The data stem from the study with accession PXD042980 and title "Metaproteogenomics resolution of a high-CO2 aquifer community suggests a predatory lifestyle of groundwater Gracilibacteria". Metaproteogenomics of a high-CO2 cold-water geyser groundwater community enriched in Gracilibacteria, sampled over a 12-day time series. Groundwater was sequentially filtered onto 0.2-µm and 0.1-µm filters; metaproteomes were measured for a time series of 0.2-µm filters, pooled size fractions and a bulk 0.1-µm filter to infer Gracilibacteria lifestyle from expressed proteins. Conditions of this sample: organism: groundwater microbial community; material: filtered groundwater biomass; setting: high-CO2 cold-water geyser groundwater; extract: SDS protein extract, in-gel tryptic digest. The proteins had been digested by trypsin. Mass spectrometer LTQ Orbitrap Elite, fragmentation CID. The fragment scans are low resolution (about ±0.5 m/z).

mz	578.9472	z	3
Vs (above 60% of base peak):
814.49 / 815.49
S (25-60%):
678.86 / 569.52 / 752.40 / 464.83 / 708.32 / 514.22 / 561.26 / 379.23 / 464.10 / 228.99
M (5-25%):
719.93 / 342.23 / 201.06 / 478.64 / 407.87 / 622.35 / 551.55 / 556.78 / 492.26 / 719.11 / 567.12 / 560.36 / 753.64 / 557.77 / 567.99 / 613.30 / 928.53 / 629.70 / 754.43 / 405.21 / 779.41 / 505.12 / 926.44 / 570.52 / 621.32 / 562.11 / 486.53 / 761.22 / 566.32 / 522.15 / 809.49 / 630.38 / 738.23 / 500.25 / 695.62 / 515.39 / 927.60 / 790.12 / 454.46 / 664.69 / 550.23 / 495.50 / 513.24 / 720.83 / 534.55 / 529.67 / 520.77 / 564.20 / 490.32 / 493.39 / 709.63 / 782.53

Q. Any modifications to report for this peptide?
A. Yes. To report: oxidation on M1.

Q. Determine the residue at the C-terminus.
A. That is arginine (R).

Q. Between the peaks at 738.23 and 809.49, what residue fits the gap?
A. Measured gap 71.26 versus residue mass 71.04: a match to alanine (A).

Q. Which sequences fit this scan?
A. M[Oxidation]HGPAEVAFASELFGR
Match probability: 99%

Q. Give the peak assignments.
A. y3 (379.23), y4 (492.26), y5 (621.32), y6 (708.32), y7 (779.41), y8 (926.44), y8 2+ (464.10), b3 (342.23), b7 (738.23), b8 (809.49), b8 2+ (405.21), b9 2+ (478.64), b10 2+ (514.22), b12 2+ (622.35), b13 2+ (678.86), b14 2+ (752.40), y9-H2O 2+ (490.32), y11 2+ or b12-H2O 2+ (613.30), y4 13C (493.39)

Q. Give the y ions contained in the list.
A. y3, y4, y5, y6, y7 and y8.

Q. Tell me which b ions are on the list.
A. b3, b7, b8, b9, b10, b12, b13 and b14.

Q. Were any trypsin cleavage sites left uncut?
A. No site was missed.